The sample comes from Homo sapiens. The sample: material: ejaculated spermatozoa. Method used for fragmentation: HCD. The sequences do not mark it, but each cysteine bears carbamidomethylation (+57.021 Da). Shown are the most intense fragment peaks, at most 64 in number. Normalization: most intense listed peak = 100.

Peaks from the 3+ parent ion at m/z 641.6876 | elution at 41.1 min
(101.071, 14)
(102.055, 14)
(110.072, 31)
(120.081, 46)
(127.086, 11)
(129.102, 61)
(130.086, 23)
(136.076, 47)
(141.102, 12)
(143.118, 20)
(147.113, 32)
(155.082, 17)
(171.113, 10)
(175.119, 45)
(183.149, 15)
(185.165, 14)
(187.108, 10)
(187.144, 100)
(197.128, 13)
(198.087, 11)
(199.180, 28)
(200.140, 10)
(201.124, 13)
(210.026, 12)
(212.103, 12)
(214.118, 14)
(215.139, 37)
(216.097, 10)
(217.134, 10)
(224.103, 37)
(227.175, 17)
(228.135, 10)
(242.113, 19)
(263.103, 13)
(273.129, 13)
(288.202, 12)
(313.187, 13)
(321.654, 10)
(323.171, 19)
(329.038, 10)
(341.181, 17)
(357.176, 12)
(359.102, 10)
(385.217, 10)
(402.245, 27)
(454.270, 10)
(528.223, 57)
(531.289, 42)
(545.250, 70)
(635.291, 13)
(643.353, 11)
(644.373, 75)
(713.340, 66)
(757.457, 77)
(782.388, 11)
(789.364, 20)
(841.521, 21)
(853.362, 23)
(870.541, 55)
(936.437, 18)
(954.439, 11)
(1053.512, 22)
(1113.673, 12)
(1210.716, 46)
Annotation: 757.46 (y6), 644.37 (y5), 545.25 (b5), 713.34 (b7), 528.22 (b5-NH3), 870.54 (y7), 1210.72 (y11), 175.12 (y1), 531.29 (y4), 224.10 (internal PGS-H2O), 199.18 (internal IL-CO), 402.25 (y3), 1053.51 (b11), 242.11 (internal PGS), 323.17 (internal PAPG), 936.44 (b10-H2O), 227.18 (internal IL), 155.08 (internal PG), 341.18 (internal PGSV), 102.06 (E immonium), 273.13 (b5 2+), 288.20 (y2), 357.18 (b7 2+), 1113.67 (y10), 212.10 (internal NP), 954.44 (b10), 127.09 (internal PG-CO), 385.22 (y3-NH3), 200.14 (b2), 454.27 (internal PGSVI), 187.11 (internal SV), 321.65 (b6 2+), 228.14 (internal NL)
Potential peptides:
* KACANPAPGSVILLENLR (prob. 0.99)
PTMs: only the fixed ones
Molecular formula: C83H143N25O25S
Share of listed intensity explained: 57%
Backbone bonds with an ion: 13 of 17
Source protein: Phosphoglycerate kinase 2 (PGK2, P07205)
Observed mass: 1922.041 Da
Residues the ladder does not order: K1-A2, C3-N5, G9-S10